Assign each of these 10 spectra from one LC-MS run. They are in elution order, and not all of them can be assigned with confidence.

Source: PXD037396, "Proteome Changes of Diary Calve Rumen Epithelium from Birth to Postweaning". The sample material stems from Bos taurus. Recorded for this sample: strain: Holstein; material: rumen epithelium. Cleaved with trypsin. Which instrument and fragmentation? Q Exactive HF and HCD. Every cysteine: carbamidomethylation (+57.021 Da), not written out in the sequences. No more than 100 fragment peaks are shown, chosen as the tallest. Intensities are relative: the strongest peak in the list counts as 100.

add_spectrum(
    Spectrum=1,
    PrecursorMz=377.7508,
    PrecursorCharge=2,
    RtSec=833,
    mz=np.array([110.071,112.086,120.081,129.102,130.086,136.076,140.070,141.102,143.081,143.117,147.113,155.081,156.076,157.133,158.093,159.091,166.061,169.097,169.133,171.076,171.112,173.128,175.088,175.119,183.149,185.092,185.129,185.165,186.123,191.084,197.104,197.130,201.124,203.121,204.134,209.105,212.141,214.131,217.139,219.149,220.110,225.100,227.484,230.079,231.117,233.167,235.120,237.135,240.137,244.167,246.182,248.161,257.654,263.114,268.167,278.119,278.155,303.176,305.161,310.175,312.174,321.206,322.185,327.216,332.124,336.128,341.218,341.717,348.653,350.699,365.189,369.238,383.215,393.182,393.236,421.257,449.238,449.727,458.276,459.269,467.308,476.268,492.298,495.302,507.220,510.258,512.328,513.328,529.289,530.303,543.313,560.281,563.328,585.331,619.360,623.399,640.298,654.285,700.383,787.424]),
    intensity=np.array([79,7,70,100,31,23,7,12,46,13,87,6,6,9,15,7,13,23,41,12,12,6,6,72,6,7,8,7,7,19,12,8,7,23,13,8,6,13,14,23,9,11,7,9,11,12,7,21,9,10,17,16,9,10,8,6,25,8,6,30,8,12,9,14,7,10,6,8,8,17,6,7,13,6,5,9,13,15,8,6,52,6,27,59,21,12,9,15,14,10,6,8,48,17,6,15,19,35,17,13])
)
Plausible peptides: no reliable match
Neutral mass: 753.487 Da

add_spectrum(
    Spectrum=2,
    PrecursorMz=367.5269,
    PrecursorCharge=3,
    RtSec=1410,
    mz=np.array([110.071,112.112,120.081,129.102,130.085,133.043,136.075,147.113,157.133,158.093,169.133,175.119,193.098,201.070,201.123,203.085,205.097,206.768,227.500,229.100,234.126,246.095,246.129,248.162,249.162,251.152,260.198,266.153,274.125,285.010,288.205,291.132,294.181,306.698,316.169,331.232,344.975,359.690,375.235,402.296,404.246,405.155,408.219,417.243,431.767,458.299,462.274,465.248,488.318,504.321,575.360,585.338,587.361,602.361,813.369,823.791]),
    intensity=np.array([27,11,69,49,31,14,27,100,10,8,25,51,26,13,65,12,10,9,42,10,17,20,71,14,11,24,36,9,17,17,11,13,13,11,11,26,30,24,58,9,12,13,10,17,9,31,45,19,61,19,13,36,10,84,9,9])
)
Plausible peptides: no peptide assigned
Neutral mass: 1099.559 Da

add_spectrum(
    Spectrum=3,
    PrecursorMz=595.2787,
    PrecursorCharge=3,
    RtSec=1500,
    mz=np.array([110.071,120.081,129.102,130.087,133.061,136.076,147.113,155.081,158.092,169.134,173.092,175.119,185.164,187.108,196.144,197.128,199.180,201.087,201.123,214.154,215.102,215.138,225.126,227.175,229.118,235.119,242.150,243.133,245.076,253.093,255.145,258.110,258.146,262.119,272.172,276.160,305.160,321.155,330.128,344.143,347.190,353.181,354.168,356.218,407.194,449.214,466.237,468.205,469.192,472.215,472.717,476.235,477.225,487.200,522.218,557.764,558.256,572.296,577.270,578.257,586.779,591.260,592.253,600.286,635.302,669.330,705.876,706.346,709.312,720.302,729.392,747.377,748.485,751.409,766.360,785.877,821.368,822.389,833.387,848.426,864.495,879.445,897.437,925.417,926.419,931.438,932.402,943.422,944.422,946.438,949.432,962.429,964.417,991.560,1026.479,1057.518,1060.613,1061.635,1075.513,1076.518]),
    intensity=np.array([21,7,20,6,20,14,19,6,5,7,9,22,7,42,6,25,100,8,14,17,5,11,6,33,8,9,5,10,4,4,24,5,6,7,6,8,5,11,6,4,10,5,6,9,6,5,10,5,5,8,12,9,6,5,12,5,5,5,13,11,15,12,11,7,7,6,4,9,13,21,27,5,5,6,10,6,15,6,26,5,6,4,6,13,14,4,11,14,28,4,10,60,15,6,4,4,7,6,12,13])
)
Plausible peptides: not identified
Neutral mass: 1782.814 Da
Part of the spectrum fits: IIEIEDEAEK [z=2] - y1 = 147.113 | b2 = 227.175 | y3 = 347.190 | b3 = 356.218 | y4 = 476.235 | y5 = 591.260 | y6 = 720.302 | y7 = 833.387 | y8 = 962.429 | y9 = 1075.513

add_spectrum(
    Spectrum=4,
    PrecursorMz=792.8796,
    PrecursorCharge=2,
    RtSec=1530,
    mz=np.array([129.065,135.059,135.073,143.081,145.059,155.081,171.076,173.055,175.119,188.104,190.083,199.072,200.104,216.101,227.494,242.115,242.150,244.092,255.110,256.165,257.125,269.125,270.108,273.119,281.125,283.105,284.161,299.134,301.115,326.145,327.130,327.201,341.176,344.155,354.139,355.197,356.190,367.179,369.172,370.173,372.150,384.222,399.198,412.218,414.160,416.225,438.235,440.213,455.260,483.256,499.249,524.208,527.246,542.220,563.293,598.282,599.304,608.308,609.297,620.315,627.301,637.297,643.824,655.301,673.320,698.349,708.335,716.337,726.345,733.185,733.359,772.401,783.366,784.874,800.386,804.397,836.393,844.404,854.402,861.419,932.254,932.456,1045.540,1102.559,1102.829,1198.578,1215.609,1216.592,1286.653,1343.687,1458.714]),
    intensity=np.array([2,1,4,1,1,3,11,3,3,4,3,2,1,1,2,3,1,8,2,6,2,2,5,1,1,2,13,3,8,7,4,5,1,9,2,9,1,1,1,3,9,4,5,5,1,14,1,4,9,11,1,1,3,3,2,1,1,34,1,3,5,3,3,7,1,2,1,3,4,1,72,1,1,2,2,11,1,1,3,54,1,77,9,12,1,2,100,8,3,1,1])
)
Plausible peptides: not identified
Neutral mass: 1583.745 Da

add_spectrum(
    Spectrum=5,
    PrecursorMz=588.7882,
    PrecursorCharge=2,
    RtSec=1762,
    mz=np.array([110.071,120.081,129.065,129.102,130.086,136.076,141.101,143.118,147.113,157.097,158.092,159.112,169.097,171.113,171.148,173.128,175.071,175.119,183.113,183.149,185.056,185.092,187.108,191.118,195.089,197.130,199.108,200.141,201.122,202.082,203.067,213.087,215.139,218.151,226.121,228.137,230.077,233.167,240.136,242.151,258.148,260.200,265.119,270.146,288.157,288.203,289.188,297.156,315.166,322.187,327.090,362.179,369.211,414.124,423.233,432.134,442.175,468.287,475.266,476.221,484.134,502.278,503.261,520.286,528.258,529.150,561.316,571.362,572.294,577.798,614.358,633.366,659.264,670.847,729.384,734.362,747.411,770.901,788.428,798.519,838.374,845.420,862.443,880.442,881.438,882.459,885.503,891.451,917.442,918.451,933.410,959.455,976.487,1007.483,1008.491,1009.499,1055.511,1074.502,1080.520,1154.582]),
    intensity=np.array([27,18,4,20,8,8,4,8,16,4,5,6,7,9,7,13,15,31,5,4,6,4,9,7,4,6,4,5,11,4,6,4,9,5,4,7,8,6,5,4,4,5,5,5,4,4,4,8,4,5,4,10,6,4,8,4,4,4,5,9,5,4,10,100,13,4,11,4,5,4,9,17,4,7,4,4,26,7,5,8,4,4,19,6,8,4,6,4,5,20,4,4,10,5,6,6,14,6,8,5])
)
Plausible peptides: unidentified
Neutral mass: 1175.562 Da

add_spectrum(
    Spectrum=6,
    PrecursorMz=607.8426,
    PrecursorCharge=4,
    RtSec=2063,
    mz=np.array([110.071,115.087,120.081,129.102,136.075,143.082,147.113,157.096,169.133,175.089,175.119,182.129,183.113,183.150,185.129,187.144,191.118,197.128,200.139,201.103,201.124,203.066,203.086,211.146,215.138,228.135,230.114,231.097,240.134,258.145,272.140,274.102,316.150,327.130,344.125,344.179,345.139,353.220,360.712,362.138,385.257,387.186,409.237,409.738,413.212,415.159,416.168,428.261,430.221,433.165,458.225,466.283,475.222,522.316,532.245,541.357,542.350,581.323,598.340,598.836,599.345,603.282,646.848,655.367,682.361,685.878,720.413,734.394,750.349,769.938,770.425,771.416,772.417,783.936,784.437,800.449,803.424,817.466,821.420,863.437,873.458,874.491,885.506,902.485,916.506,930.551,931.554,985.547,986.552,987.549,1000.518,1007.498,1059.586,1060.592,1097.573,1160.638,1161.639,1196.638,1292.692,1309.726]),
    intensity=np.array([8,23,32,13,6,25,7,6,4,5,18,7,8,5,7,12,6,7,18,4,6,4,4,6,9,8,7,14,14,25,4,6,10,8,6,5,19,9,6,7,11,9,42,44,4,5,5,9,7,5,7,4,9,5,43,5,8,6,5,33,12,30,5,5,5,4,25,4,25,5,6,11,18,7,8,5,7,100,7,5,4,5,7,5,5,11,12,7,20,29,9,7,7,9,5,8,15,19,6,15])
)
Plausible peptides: unassigned
Neutral mass: 2427.341 Da
Part of the spectrum fits: AASDIAMTELPPTHPIR [z=3] - b2 = 143.082 | y1 = 175.119 | b3 = 230.114 | b4 = 345.139 | y3 = 385.257 | b5 = 458.225 | y4 = 522.316 | y6 = 720.413 | y7 = 817.466 | y8 = 930.551 | y10 = 1160.638

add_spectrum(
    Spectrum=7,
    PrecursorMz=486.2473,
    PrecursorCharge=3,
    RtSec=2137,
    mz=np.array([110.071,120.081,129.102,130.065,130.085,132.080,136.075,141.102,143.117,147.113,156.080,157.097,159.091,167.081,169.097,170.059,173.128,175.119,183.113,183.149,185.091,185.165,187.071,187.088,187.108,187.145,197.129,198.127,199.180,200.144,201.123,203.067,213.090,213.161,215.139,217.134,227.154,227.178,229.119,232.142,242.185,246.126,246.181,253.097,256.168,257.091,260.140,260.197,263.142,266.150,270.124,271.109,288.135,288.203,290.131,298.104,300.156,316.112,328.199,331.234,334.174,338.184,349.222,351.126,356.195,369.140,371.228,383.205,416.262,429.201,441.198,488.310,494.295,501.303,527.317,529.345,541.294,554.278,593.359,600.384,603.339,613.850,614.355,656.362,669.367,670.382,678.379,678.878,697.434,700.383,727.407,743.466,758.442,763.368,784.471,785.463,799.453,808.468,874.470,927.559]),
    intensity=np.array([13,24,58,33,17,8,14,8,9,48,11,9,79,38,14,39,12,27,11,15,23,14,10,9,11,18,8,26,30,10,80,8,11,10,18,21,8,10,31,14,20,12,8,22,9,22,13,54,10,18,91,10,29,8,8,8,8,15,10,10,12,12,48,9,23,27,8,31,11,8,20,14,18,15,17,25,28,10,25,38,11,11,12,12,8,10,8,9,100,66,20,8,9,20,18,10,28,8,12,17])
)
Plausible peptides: unassigned
Neutral mass: 1455.720 Da
Part of the spectrum fits: VEGEIKVPDVELK [z=3] - y1 = 147.113 | b2 = 229.119 | y2 = 260.197 | y4 = 488.310 | y5 = 603.339 | b6 = 656.362 | y6 = 700.383 | y7 = 799.453

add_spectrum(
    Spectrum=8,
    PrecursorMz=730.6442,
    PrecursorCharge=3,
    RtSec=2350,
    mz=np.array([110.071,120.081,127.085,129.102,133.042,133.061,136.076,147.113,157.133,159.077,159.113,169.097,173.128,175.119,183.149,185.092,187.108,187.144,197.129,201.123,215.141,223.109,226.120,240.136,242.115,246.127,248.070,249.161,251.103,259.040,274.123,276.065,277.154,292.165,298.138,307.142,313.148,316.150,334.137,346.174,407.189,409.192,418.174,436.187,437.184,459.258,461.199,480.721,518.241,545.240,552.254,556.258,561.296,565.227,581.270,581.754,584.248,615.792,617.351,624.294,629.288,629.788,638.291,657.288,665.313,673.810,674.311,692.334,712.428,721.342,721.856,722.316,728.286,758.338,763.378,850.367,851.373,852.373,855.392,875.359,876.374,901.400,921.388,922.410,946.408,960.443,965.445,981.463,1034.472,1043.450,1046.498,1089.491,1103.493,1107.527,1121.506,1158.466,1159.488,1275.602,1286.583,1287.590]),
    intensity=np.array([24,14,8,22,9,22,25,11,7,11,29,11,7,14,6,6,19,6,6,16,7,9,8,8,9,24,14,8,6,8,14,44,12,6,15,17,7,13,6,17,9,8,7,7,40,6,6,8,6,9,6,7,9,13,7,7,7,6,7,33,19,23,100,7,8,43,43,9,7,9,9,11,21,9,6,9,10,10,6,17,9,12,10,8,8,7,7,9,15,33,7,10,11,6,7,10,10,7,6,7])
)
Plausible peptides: no peptide assigned
Neutral mass: 2188.911 Da

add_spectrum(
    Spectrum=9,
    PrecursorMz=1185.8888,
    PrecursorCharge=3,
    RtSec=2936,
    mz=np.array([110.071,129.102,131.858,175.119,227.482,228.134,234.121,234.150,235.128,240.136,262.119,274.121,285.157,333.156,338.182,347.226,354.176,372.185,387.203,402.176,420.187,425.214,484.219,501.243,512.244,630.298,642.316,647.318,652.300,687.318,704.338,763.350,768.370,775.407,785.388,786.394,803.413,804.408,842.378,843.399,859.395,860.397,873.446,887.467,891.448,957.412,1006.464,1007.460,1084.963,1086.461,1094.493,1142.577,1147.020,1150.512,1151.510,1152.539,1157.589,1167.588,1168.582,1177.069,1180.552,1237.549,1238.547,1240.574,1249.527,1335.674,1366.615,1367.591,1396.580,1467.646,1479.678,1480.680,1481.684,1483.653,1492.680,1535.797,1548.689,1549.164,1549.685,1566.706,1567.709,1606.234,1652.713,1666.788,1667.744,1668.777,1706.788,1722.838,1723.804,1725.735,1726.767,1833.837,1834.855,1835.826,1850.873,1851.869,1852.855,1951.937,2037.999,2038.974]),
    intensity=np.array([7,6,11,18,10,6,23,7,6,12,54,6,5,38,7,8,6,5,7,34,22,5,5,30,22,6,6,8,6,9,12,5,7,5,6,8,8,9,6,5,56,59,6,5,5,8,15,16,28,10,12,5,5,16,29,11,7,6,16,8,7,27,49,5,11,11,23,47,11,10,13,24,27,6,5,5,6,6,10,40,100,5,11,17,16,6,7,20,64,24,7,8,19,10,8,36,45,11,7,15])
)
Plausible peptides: no peptide assigned
Neutral mass: 3554.645 Da

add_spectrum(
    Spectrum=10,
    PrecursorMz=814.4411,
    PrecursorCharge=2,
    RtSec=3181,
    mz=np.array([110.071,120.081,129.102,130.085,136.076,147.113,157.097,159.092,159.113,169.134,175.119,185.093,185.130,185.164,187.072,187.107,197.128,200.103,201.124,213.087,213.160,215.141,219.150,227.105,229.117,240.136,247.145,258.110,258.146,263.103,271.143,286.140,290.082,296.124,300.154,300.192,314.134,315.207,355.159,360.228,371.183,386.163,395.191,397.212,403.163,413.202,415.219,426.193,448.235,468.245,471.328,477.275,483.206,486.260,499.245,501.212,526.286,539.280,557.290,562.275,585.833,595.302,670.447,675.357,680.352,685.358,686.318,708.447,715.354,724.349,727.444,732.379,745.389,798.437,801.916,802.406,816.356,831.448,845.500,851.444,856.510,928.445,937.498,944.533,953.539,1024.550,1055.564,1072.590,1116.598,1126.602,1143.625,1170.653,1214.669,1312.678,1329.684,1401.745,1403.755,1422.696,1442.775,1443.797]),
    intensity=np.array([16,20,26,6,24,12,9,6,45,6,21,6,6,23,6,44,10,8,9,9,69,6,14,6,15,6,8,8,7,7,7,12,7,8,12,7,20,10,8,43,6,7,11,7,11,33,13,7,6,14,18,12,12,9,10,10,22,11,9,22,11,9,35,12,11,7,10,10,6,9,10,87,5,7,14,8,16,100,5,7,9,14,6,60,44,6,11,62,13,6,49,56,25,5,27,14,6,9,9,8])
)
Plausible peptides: no confident match
Neutral mass: 1626.868 Da